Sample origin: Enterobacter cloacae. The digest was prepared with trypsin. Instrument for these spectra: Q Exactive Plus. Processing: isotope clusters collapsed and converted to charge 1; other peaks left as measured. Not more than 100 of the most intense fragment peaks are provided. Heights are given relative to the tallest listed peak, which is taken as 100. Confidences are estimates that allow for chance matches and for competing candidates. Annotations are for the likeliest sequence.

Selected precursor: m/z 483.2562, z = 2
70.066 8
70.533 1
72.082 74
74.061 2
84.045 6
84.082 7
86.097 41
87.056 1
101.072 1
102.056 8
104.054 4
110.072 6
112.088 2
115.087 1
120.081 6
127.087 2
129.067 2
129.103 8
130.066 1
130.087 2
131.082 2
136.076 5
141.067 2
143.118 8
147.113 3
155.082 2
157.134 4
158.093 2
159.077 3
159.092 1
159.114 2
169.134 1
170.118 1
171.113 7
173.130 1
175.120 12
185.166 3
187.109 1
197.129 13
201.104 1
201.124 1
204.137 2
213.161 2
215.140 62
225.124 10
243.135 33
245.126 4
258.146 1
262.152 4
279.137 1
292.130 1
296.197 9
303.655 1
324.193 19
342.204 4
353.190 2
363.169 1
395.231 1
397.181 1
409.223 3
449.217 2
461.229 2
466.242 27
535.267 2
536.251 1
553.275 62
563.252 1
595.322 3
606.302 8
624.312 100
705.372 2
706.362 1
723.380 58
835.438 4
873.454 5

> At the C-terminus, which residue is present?
R, that is, arginine.

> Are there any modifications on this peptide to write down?
The answer is no.

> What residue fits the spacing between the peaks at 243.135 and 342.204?
They sit 99.069 apart, and that matches valine (V) (residue mass 99.068).

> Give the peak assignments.
imm(V) = 72.082; imm(E-H2O) = 84.045; imm(L/I) = 86.097; a1 = 102.056; imm(R-NH3) = 112.088; imm(F) = 120.081; AS-CO internal = 131.082; AS-H2O internal = 141.067; VA-CO internal = 143.118; y1-NH3 = 158.093; AS internal = 159.077; VA internal = 171.113; y1 = 175.120; LV-CO internal = 185.166; LV internal = 213.161; a2 = 215.140; b2-H2O = 225.124; b2 = 243.135; y2-NH3 = 245.126; VAS internal = 258.146; y2 = 262.152; SGF internal = 292.130; y6-H2O++ = 303.655; b3-H2O = 324.193; b3 = 342.204; y7-H2O++ = 353.190; ASGF internal = 363.169; b4-H2O = 395.231; y3 = 409.223; y4-NH3 = 449.217; y4 = 466.242; y5-H2O = 535.267; y5-NH3 = 536.251; y5 = 553.275; y6-H2O = 606.302; y6 = 624.312; y7-H2O = 705.372; y7 = 723.380

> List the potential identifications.
ELVASGFSR
Estimated confidence: firm